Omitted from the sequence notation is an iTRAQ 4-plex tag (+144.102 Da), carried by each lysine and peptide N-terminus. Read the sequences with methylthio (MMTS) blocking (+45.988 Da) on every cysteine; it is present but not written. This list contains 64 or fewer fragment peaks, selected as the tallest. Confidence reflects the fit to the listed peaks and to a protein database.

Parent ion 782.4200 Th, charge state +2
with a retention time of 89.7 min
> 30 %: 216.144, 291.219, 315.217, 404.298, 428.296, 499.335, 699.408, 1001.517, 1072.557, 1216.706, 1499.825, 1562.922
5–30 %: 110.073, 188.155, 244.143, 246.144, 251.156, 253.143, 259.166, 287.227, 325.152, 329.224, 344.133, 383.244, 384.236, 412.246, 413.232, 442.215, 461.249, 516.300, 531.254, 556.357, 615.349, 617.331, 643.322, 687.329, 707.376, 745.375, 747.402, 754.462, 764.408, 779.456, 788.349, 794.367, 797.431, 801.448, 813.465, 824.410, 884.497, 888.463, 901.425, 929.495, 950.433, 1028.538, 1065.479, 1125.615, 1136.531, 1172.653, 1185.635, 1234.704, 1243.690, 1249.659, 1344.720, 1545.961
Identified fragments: y1 +K = 291.219; y2 +L = 404.298; y10 = 1249.659; b1 +A = 216.144; b2 +V = 315.217; b3 +I = 428.296; b4 +A = 499.335; b5 +G = 556.357; b7 +MN = 801.448; y8-CH4SO = 1001.517; y9-CH4SO = 1072.557; y10-CH4SO = 1185.635; a1 = 188.155
Candidates: {"AVIAGMNPM[Oxidation]DLK": 0.90, "AVIAGM[Oxidation]NPMDLK": 0.10}
Mods: oxidation on M9 | Formula: C62[13C]6H118N16[15N]2O19S2 | Calculated mass: 1562.8404 Da | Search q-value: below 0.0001 | Species: Acidithiobacillus ferrooxidans | Observed mass: 1562.825 Da | Stretches of unproven order: M6-N7, P8-D10

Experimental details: Origin (species): Acidithiobacillus ferrooxidans ATCC 53993. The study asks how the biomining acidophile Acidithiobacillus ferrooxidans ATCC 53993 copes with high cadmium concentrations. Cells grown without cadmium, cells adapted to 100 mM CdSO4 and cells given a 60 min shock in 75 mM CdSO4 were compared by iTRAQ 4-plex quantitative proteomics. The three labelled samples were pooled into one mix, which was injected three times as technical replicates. Experimental condition: strain: ATCC 53993; material: cells; itraq mix: control (114), adapted to 100 mM CdSO4 (115), 60 min shock in 75 mM CdSO4 (116). The sample was digested using trypsin. What were the spectra measured on? TripleTOF 5600.